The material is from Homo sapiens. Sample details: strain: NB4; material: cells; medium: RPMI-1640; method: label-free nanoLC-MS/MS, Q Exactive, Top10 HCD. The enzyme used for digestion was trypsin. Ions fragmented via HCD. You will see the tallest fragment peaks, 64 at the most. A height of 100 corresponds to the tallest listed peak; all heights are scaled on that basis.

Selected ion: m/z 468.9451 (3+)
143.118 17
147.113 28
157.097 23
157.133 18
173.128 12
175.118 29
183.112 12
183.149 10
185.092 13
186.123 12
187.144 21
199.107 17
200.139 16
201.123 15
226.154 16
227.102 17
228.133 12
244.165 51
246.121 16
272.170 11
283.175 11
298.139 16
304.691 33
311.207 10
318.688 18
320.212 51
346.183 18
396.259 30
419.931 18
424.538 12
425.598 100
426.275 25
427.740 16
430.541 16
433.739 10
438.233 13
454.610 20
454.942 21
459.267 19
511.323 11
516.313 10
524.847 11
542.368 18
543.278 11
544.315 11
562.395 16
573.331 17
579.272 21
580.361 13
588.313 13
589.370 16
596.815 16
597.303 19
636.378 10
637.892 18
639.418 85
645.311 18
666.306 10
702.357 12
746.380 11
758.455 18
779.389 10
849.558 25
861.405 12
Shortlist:
#1 (+43.01)-SPEAKPLPGKLPK [confident, 99%]
Modified residues: carbamylation on the N-terminus
Calculated monoisotopic mass: 1403.8137 Da
Error: -0.1 ppm
Protein's organism: Homo sapiens
Precursor neutral mass: 1403.813 Da
What each peak is:
143.118 17 ?
147.113 28 y1
157.097 23 ?
157.133 18 ?
173.128 12 ?
175.118 29 ?
183.112 12 ?
183.149 10 ?
185.092 13 ?
186.123 12 ?
187.144 21 ?
199.107 17 ?
200.139 16 ?
201.123 15 ?
226.154 16 y2-H2O
227.102 17 ?
228.133 12 ?
244.165 51 y2
246.121 16 ?
272.170 11 ?
283.175 11 int(PGK)
298.139 16 int(PEA)
304.691 33 ?
311.207 10 ?
318.688 18 ?
320.212 51 y6^2
346.183 18 ?
396.259 30 int(LPGK)
419.931 18 ?
424.538 12 ?
425.598 100 y12^3
426.275 25 ?
427.740 16 ?
430.541 16 ?
433.739 10 ?
438.233 13 ?
454.610 20 ?
454.942 21 ?
459.267 19 ?
511.323 11 ?
516.313 10 ?
524.847 11 y10^2
542.368 18 y5
543.278 11 ?
544.315 11 ?
562.395 16 ?
573.331 17 ?
579.272 21 ?
580.361 13 y11-H2O^2
588.313 13 ?
589.370 16 y11^2
596.815 16 ?
597.303 19 ?
636.378 10 ?
637.892 18 y12^2
639.418 85 y6
645.311 18 ?
666.306 10 ?
702.357 12 ?
746.380 11 ?
758.455 18 ?
779.389 10 ?
849.558 25 y8
861.405 12 ?